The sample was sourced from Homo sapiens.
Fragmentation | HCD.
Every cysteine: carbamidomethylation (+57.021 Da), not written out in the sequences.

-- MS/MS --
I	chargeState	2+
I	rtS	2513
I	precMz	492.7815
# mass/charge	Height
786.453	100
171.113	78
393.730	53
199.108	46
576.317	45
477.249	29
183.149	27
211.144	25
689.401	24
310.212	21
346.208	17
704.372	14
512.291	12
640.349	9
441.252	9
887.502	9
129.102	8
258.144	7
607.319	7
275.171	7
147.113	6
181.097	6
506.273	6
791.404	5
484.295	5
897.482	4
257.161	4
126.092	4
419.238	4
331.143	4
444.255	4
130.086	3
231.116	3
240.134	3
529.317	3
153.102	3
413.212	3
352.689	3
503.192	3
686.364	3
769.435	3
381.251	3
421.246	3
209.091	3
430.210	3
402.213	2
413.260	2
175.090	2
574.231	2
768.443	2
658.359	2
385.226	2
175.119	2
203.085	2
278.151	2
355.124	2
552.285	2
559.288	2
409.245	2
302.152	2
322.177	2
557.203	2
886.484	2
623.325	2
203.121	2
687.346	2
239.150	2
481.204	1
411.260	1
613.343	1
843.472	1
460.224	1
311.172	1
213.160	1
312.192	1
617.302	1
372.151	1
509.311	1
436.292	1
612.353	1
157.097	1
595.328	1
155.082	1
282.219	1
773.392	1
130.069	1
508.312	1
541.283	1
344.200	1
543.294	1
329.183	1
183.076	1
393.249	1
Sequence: PTPLVMAQK
How sure: 99%
Other possibilities: nothing close
Modified residues: none
Molecular formula: C44H77N11O12S
Precursor error: +1.1 ppm
Intensity explained: 81%
Taxon: Homo sapiens
Observed mass: 983.548 Da
Order taken from the database: none
Annotated peaks:
y1-H2O: 129.10
y1-NH3: 130.09
y1: 147.11
a2: 171.11
internal MA-CO: 175.09
b2-H2O: 181.10
internal PL-CO: 183.15
b2: 199.11
internal MA: 203.09
internal VM-CO: 203.12
internal PL: 211.14
internal LV: 213.16
internal VM: 231.12
y2-H2O: 257.16
y2-NH3: 258.14
y2: 275.17
b3-H2O: 278.15
internal VMA: 302.15
internal PLV: 310.21
internal TPL: 312.19
y3-NH3: 329.18
internal MAQ: 331.14
internal LVM: 344.20
y3: 346.21
a4: 381.25
y7++: 393.73
b4: 409.25
internal TPLV: 411.26
internal VMAQ: 430.21
internal PLVM: 441.25
y8++: 444.26
y4-NH3: 460.22
y4: 477.25
b5: 508.31
internal PLVMA: 512.29
y5-NH3: 559.29
y5: 576.32
internal PLVMAQ: 640.35
y6: 689.40
y7: 786.45
y8: 887.50